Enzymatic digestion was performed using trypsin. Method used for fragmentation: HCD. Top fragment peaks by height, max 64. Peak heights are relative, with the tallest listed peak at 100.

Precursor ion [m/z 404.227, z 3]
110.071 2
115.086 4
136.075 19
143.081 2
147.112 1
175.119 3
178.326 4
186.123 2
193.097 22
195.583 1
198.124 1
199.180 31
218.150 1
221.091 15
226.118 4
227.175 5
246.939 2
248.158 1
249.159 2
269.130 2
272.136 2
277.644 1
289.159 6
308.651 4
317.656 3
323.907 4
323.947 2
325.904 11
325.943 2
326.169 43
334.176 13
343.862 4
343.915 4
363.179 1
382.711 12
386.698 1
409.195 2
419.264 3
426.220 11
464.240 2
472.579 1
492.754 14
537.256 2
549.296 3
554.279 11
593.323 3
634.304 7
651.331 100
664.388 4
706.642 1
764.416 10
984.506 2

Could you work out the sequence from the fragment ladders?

The neutral mass is 1209.659 Da for the 3+ precursor at m/z 404.227.

y series, read from the C-terminus, starting from water plus a proton (19.018):
y1 175.119: +156.101 = R
y2 289.159: +114.040 = N
y3 426.220: +137.061 = H
y4 554.279: +128.059 = Q
y5 651.331: +97.052 = P
y6 764.416: +113.085 = L/I
y8 984.506: +220.090 = a gap, perhaps G + Y
From: last y ion; to: whole peptide (MH+); difference: 226.16 = perhaps L/I + L/I

Putting the steps together: {226.16}{220.090}LPQHNR. This is not a full sequence. Each L may be isoleucine.

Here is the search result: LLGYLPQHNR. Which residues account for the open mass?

Gap 226.16 -> LL (226.168)
Gap 220.090 -> GY (220.085)
Peptide mass: 1209.662 Da (calculated).

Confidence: 99%
Interpreted peaks: {"175.119": "y(1)", "289.159": "y(2)", "426.220": "y(3)", "554.279": "y(4)", "277.644": "y(4) 2+", "651.331": "y(5)", "326.169": "y(5) 2+", "764.416": "y(6)", "382.711": "y(6) 2+", "464.240": "y(7) 2+", "984.506": "y(8)", "492.754": "y(8) 2+", "549.296": "y(9) 2+", "227.175": "b(2)", "272.136": "y(2)-NH3", "409.195": "y(3)-NH3", "537.256": "y(4)-NH3", "269.130": "y(4)-NH3 2+", "634.304": "y(5)-NH3", "317.656": "y(5)-NH3 2+", "199.180": "a(2)", "193.097": "internal-GY-CO", "198.124": "internal-PQ-CO", "221.091": "internal-GY", "226.118": "internal-PQ", "334.176": "internal-LGY", "363.179": "internal-PQH", "110.071": "immonium H", "136.075": "immonium Y"}